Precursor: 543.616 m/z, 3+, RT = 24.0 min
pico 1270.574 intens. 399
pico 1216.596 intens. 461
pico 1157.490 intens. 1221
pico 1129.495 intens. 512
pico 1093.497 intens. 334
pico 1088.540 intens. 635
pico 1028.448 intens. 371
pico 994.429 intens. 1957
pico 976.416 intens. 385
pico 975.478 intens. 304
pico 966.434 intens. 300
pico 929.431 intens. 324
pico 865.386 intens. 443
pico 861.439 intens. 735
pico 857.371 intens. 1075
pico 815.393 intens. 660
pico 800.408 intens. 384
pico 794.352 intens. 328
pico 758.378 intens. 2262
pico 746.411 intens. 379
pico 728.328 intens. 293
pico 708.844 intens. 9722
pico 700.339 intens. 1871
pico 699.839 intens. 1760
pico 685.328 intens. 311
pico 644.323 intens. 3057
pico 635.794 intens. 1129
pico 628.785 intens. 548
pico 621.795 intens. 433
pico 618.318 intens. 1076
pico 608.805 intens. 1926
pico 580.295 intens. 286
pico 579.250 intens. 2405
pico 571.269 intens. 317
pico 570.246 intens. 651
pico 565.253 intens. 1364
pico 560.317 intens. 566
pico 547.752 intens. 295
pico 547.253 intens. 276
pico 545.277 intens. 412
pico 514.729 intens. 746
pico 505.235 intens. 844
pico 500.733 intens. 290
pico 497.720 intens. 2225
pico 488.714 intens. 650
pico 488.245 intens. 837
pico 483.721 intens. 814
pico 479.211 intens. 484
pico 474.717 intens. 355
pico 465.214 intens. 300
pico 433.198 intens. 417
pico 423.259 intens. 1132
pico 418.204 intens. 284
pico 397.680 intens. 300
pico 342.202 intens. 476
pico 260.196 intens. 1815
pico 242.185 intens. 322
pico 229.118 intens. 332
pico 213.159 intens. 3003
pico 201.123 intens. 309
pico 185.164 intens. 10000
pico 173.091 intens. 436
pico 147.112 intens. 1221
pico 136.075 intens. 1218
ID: LVEAGAGGREEHYLK 99%
Modified residues: none | Theoretical neutral mass: 1627.8318 Da | Intensity explained: 60% | Organism: Flavobacterium johnsoniae | Measured neutral mass: 1627.826 Da | Residues whose order the peaks leave open: G7-E11
What each peak is: 136.075 imm(Y); 147.112 y1; 185.164 a2; 201.123 internal VE-CO; 213.159 b2; 229.118 internal VE; 242.185 y2-H2O; 260.196 y2; 342.202 b3; 423.259 y3; 560.317 y4; 580.295 y10 2+; 608.805 y11 2+; 644.323 y12 2+; 685.328 b13 2+; 699.839 y13-H2O 2+; 700.339 y13-H2O 2+ isotope; 708.844 y13 2+; 758.378 y14 2+; 1088.540 y9; 1216.596 y11

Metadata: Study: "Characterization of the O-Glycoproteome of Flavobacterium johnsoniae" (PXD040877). The biological material was derived from Flavobacterium johnsoniae UW101. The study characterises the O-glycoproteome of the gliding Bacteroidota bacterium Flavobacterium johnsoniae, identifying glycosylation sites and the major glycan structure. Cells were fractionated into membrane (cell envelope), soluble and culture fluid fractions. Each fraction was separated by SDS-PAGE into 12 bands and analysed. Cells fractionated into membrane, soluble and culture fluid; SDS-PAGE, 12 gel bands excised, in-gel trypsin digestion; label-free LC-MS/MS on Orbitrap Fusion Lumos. Sample details: strain: UW101; extract: SDS-PAGE gel bands, trypsin digest. Digested with trypsin. Data acquired on Orbitrap Fusion Lumos.